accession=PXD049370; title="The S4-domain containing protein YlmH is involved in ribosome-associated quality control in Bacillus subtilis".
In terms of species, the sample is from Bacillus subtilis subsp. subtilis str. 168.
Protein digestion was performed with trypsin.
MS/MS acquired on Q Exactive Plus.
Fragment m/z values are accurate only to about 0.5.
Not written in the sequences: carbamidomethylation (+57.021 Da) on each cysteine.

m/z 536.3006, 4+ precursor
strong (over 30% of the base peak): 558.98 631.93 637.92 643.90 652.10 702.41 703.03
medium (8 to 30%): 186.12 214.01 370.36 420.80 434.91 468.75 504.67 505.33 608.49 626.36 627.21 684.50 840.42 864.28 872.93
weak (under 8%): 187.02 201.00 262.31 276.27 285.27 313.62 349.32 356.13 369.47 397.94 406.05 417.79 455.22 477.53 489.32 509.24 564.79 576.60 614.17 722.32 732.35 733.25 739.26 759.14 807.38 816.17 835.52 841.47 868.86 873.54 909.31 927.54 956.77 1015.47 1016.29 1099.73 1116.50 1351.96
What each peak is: 477.53 y8 2+, 1116.50 y9 +Y, 558.98 y9 2+, 608.49 y10 2+ +V, 406.05 y10 3+, 434.91 y11 3+ +S, 702.41 y12 2+ +T, 468.75 y12 3+, 759.14 y13 2+ +L, 872.93 y15 2+ +NN, 643.90 y17 3+ +AL, 214.01 b2 +NV, 285.27 b3 +A, 626.36 b6 +LNN, 739.26 b7 +L, 927.54 b9 +TS, 637.92 y17-H2O 3+, 722.32 b7-NH3, 455.22 b9-H2O 2+, 504.67 b10-H2O 2+, 186.12 a2, 370.36 b7 2+ or a4, 420.80 y7 2+ or b8 2+, 652.10 y11 2+ or b12 2+, 840.42 y7 or b8, 864.28 y15-H2O 2+ or y15-NH3 2+, 627.21 b6 isotope
Best hit: NVALNNLTSVYIPPIKEEK - very high, 99%
Modified residues: none
Theoretical neutral mass: 2141.1732 Da
Mass error: +0.0 ppm
Intensity explained: 77%
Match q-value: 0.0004
Precursor neutral mass: 2141.173 Da